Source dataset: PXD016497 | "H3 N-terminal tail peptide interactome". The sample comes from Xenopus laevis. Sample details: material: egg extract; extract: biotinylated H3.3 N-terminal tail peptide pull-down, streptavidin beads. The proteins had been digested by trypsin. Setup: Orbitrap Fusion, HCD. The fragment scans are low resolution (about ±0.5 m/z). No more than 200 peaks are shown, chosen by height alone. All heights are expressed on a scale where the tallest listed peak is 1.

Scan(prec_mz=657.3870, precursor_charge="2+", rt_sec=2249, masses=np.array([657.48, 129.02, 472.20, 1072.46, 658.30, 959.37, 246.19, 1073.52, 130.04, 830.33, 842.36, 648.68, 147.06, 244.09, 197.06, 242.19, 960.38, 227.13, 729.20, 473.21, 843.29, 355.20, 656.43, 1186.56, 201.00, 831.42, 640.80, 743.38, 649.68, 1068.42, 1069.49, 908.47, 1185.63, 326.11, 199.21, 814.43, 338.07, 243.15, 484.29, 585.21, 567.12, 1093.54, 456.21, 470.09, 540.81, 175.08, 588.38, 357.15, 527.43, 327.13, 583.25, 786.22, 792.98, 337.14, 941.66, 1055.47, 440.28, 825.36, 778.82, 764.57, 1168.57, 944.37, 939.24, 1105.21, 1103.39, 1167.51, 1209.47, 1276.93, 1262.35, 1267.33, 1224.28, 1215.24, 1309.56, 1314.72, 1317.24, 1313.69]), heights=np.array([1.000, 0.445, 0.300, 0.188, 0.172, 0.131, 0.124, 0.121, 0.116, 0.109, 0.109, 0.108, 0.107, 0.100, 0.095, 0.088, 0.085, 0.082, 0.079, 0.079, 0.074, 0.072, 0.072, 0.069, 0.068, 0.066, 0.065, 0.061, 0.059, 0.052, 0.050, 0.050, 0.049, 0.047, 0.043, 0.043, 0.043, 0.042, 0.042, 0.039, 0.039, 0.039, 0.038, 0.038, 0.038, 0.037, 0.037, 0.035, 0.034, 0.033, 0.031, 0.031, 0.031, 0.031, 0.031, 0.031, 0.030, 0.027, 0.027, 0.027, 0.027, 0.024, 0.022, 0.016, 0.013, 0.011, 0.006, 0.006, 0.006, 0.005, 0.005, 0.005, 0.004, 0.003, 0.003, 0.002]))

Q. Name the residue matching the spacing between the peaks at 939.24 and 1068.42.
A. It works out to 129.18, which fits glutamate (E) (residue mass 129.04).

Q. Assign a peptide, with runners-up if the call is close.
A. KLIESSALPEVK
Match confidence: 0.99
Other contenders: n/a

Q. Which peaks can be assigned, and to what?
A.
y1: 147.06
y2: 246.19
y4: 472.20
y5: 585.21
y7: 743.38
y8: 830.33
y9: 959.37
y10: 1072.46
y11: 1185.63
b2: 242.19
b3: 355.20
b4: 484.29
b7: 729.20
b8: 842.36
b9: 939.24
b10: 1068.42
y1-H2O: 129.02
y3-H2O: 357.15
y10-NH3: 1055.47
y11-NH3: 1168.57
b3-H2O: 337.14
b3-NH3: 338.07
b8-NH3: 825.36
a4: 456.21
a8: 814.43
y4 13C: 473.21
y8 13C: 831.42
b8 13C: 843.29
y9 13C: 960.38
y10 13C: 1073.52

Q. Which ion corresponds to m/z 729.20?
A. m/z 729.20 = b7; the first 7 residues (KLIESSA), charge 1+.

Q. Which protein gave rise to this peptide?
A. Glutathione S-transferase kappa (gstk1.L, A0A1L8FIX2), residues 153 to 164.